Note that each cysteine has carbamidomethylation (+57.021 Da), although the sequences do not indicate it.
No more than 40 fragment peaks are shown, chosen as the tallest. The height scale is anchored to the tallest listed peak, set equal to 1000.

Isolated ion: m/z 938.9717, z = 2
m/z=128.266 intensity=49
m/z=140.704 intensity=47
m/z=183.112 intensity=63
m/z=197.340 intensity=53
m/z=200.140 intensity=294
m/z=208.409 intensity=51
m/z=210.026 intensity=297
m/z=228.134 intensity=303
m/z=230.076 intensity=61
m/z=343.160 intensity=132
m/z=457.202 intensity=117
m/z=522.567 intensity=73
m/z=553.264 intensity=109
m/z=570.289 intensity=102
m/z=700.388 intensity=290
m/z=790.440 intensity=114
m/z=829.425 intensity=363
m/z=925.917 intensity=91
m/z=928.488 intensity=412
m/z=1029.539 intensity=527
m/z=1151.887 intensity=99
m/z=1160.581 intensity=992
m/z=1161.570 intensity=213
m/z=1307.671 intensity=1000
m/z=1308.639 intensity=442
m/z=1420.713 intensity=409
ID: NLDNLFMTVEHFLQR, secure
Molecular formula: C84H129N23O24S; Error: -0.7 ppm; Cleavages seen: 9 of 14; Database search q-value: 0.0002; Protein match: CBS domain containing protein (ACA1_128200, L8GUU2); Location: 220-234; Taxon: Acanthamoeba castellanii; Order taken from the database: N1-L2, H11-R15
Fragment matches:
m/z=128.266 intensity=49 id=?
m/z=140.704 intensity=47 id=?
m/z=183.112 intensity=63 id=?
m/z=197.340 intensity=53 id=?
m/z=200.140 intensity=294 id=a2
m/z=208.409 intensity=51 id=?
m/z=210.026 intensity=297 id=?
m/z=228.134 intensity=303 id=b2
m/z=230.076 intensity=61 id=internal DN
m/z=343.160 intensity=132 id=b3
m/z=457.202 intensity=117 id=b4
m/z=522.567 intensity=73 id=?
m/z=553.264 intensity=109 id=b5-NH3
m/z=570.289 intensity=102 id=b5
m/z=700.388 intensity=290 id=y5
m/z=790.440 intensity=114 id=?
m/z=829.425 intensity=363 id=y6
m/z=925.917 intensity=91 id=?
m/z=928.488 intensity=412 id=y7
m/z=1029.539 intensity=527 id=y8
m/z=1151.887 intensity=99 id=?
m/z=1160.581 intensity=992 id=y9
m/z=1161.570 intensity=213 id=?
m/z=1307.671 intensity=1000 id=y10
m/z=1308.639 intensity=442 id=?
m/z=1420.713 intensity=409 id=y11

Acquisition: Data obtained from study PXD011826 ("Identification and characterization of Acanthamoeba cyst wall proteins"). The sample originates from Acanthamoeba castellanii str. Neff. The sample: strain: Neff; material: purified mature cyst walls. Proteins were cut into peptides with trypsin.